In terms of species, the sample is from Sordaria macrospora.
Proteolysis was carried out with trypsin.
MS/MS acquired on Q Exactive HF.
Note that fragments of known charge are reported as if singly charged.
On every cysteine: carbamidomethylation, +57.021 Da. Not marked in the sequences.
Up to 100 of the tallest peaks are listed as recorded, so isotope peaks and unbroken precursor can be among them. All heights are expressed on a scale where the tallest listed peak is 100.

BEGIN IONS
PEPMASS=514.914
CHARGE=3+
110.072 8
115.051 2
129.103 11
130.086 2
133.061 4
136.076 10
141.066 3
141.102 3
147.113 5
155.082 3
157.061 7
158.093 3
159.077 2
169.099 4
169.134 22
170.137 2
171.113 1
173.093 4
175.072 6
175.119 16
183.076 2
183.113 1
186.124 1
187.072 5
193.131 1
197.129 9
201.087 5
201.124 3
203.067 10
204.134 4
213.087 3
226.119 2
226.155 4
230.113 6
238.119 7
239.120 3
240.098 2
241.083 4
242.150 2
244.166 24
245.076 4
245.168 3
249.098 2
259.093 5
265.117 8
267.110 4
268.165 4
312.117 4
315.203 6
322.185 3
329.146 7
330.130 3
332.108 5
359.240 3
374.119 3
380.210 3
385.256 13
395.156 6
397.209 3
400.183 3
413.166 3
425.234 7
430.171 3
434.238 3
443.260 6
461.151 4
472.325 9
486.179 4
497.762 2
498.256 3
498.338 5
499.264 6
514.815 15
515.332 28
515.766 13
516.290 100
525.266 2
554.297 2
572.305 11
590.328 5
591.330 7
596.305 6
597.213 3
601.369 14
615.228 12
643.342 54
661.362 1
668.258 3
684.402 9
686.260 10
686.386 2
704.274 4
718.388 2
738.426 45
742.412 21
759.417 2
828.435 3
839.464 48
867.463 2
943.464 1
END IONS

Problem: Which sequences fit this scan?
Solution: SDEEATAPVAEQAPK
Confidence: 99%
Alternatives: n/a

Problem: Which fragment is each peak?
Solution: y1 at 147.113, y2 at 244.166, y3 at 315.203, y4 at 443.260, y5 at 572.305, y6 at 643.342, y7 at 742.412, y8 at 839.464, b2 at 203.067, b3 at 332.108, b4 at 461.151, b7 at 704.274, y1-H2O at 129.103, y1-NH3 at 130.086, y2-H2O at 226.155, y5-H2O at 554.297, y10-NH3++ at 497.762, b6-H2O at 615.228, b7-H2O at 686.260, a2 at 175.072, internal APV at 268.165, internal EEA-H2O at 312.117, internal AEQ at 329.146, internal EEA at 330.130, internal DEE at 374.119, internal PVAE at 397.209, internal AEQA at 400.183, internal PVAEQ at 525.266, internal PVAEQA at 596.305, y2 isotope at 245.168

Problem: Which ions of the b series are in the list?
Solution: b2, b3, b4 and b7.

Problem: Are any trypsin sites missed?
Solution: No, none.